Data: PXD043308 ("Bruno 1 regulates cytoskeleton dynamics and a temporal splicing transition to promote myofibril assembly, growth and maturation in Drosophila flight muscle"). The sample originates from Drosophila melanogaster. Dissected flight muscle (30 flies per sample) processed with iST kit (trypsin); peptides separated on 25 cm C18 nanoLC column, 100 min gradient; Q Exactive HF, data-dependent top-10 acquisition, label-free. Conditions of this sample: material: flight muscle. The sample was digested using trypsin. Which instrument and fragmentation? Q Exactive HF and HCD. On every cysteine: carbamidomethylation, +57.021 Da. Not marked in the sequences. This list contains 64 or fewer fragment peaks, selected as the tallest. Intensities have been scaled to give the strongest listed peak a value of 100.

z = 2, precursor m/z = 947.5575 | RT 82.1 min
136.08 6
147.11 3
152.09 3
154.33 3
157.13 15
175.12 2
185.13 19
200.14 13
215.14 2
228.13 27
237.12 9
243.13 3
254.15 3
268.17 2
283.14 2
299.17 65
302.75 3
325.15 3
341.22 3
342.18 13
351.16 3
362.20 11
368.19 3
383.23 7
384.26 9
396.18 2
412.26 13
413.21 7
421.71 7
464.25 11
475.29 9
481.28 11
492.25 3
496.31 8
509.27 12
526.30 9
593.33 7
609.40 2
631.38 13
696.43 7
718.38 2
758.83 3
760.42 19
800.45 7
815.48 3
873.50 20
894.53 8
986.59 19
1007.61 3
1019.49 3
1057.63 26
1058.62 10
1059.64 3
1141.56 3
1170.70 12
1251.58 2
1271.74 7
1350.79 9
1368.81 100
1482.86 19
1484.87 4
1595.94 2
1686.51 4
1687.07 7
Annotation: 147.11 = y1 | 362.20 = y4 | 475.29 = y5 | 631.38 = y6 | 760.42 = y7 | 873.50 = y8 | 986.59 = y9 | 1057.63 = y10 | 1170.70 = y11 | 1271.74 = y12 | 1368.81 = y13 | 1482.86 = y14 | 1595.94 = y15 | 185.13 = b2 | 299.17 = b3 | 412.26 = b4 | 526.30 = b5 | 1350.79 = y13-H2O | 509.27 = b5-NH3 | 157.13 = a2 | 384.26 = a4 | 200.14 = internal-LN-CO | 215.14 = internal-TL | 228.13 = internal-LN | 243.13 = internal-IE | 341.22 = internal-LNL | 342.18 = internal-NLN | 383.23 = internal-PTLA | 496.31 = internal-PTLAL | 609.40 = internal-PTLALI
Putative IDs:
1) ALNLNPTLALIEK[Formyl]LGGTK, strong, 90%
Calculated monoisotopic mass: 1893.0935 Da; Cleavages seen: 14 of 17; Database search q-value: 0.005; Order not fixed by the main ion series: A1-L2, G15-T17